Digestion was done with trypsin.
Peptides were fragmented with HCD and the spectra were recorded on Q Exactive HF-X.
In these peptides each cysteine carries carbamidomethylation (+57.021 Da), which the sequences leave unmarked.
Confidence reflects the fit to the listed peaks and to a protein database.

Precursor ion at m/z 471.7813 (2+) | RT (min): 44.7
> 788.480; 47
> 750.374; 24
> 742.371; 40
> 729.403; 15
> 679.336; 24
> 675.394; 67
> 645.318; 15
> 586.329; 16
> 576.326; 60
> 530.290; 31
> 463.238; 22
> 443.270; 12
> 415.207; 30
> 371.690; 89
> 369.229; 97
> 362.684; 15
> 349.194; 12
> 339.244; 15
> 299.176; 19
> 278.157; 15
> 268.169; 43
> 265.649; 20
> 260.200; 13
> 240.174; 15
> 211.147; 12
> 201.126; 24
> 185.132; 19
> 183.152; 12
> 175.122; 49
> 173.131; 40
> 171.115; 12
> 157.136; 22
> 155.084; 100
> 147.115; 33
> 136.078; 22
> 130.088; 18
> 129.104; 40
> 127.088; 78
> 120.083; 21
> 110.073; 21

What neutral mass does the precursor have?
A neutral mass of 941.548 Da follows from (m/z − 1.00728) × 2.

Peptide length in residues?
Residue count: 9.

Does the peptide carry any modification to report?
None.

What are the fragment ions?
* 155.084 = b2
* 127.088 = a2
* 675.394 = y6
* 576.326 = y5
* 788.480 = y7
* 268.169 = b3
* 129.104 = y1-H2O
* 147.115 = y1
* 463.238 = y4
* 299.176 = internal-LNA
* 130.088 = y1-NH3
* 240.174 = a3
* 278.157 = y2
* 443.270 = y8++
* 349.194 = y3
* 183.152 = internal-PL-CO
* 211.147 = internal-PL

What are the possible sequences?
GPLVLNAMK
Reliability: firm, 99%

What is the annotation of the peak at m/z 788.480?
m/z 788.480 is assigned as y7, that is, the last 7 residues (LVLNAMK), charge 1+.

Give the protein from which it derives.
ATP-dependent RNA helicase DbpA (dbpA, A0AAW9K190, Carnobacterium maltaromaticum), residues 458 to 466.